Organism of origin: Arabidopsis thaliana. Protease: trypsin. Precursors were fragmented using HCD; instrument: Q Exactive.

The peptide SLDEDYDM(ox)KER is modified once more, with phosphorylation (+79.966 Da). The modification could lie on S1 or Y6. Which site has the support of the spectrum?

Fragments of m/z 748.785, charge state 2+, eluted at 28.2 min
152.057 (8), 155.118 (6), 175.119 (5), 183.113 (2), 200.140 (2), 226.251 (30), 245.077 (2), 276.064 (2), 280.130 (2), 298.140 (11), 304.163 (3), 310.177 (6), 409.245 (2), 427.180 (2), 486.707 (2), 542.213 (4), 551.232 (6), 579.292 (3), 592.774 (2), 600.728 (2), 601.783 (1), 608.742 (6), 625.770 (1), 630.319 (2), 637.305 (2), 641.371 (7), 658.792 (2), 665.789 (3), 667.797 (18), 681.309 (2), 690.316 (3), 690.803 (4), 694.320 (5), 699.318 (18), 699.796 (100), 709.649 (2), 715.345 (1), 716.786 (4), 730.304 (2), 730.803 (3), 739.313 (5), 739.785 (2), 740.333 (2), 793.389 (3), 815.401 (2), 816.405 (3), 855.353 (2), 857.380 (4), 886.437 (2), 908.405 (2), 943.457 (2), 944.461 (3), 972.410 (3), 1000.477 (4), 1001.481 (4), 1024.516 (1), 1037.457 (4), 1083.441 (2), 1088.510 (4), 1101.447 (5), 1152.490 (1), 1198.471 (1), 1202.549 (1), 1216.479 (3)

The location is S1: S(ph)LDEDYDM(ox)KER. It is S1, and not Y6, that fits y8++ at 551.232, y9++ at 608.742 and y8 at 1101.447.

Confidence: 0.99
Peak identities:
parent-H3PO4++: 699.80
b3-H3PO4: 298.14
y9++: 608.74
y8++: 551.23
y8: 1101.45
y1: 175.12
y5: 694.32
y6: 857.38
parent-CH4SO++: 716.79
b5-H3PO4: 542.21
y8-CH4SO: 1037.46
y9: 1216.48
y7: 972.41
y4: 579.29
y6-CH4SO: 793.39
y2: 304.16
parent-H2O++: 739.79
b2-H3PO4: 183.11
y8-H2O: 1083.44
b4-H3PO4: 427.18
y5-CH4SO: 630.32
y7++: 486.71
internal DE: 245.08
y9-H2O: 1198.47